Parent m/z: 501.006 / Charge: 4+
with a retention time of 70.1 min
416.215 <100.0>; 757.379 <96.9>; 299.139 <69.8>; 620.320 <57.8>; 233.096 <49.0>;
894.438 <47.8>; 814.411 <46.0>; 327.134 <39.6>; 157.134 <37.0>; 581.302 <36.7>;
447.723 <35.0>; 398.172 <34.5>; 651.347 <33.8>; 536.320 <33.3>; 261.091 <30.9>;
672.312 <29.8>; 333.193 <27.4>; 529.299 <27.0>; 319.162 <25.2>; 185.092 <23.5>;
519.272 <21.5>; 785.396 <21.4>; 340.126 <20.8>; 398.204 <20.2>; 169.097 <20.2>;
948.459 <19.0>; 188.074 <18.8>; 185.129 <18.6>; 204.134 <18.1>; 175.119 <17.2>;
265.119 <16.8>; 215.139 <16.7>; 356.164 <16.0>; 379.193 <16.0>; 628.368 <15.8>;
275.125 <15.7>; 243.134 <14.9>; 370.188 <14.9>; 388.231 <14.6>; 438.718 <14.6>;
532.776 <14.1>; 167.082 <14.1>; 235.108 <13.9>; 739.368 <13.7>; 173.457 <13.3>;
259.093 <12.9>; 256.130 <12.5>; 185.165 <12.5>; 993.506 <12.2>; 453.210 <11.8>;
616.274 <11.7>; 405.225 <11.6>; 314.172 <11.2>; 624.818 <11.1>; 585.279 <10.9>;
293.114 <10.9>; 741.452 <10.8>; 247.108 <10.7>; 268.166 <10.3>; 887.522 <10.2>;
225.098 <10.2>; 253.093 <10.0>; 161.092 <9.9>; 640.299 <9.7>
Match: YYAIEISPAVHHTMGGVR
ID confidence: almost certain, 99%
Other possibilities: none
Calculated monoisotopic mass: 1999.9938 Da
Intensity explained: 41%
Backbone bonds with an ion: 13 of 17
Observed mass: 1999.995 Da
Stretches of unproven order: I4-E5, G15-V17
Fragment assignments:
y(7) 757.379
a(2) 299.139
y(6) 620.320
y(8) 894.438
b(2) 327.134
y(11)²⁺ 581.302
y(8)²⁺ 447.723
b(3) 398.172
y(5) 519.272
y(1) 175.119
y(7)²⁺ 379.193
y(7)-H2O²⁺ 370.188
y(4) 388.231
y(8)-H2O²⁺ 438.718
y(10)²⁺ 532.776
y(7)-H2O 739.368
SPA internal 256.130
y(9) 993.506
PAVH internal 405.225
AIE internal 314.172
y(12)²⁺ 624.818
PAV internal 268.166
b(5) 640.299

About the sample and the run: Biological source: Fusobacterium nucleatum subsp. nucleatum ATCC 23726. Sample conditions: strain: ATCC 23726; material: cells; genome: NZ_CP028109.1. Cleavage enzyme: trypsin. Acquisition details: instrument Orbitrap Fusion, fragmentation HCD.